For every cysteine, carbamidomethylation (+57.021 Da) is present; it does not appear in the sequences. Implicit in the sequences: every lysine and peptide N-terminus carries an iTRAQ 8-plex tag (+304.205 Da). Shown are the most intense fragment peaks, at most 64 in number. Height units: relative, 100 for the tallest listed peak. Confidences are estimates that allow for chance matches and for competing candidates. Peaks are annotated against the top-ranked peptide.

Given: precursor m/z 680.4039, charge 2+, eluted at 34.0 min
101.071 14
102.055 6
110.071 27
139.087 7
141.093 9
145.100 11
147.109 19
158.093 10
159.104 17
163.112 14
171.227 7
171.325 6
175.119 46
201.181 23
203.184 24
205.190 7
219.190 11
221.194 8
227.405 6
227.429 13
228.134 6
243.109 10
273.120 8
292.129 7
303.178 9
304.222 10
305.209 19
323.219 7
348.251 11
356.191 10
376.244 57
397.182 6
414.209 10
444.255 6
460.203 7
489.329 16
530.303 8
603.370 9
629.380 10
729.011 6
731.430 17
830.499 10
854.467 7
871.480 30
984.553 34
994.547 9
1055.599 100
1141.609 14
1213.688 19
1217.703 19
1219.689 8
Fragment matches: 175.119 is y1 +R; 303.178 is y3 +GA; 530.303 is y5 +VQ; 629.380 is y6 +V; 871.480 is y8 +NQ; 984.553 is y9 +I; 376.244 is b1 +A; 489.329 is b2 +I; 603.370 is b3 +N; 731.430 is b4 +Q; 830.499 is b5 +V; 158.093 is y1-NH3; 414.209 is y4-NH3; 348.251 is a1; 356.191 is INQ internal; 101.071 is imm(Q); 305.209 is intact tag
Top candidate: AINQVVQGAR
Confidence: very strong, 99%
Lower-ranked matches: none in contention
Modifications: only the fixed ones; Theoretical neutral mass: 1358.7937 Da; Error: -0.3 ppm; Intensity explained: 41%; Protein match: Collagen alpha-2(VI) chain (COL6A2, A0A8C2NYL9); Location: 932-941; Protein's organism: Capra hircus; Measured neutral mass: 1358.793 Da; Specificity: one end was not made by the enzyme; Residues whose order the peaks leave open: V6-Q7, G8-A9

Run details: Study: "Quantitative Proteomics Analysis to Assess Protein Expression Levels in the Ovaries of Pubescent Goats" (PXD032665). Taxon: Capra hircus. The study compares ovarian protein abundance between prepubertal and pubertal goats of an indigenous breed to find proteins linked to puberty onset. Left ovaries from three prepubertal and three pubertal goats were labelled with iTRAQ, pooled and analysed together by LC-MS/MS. The sample: strain: Anhui white goat; material: ovary; itraq mix: prepubertal and pubertal ovaries. Protease used: trypsin. Data acquired on Q Exactive HF.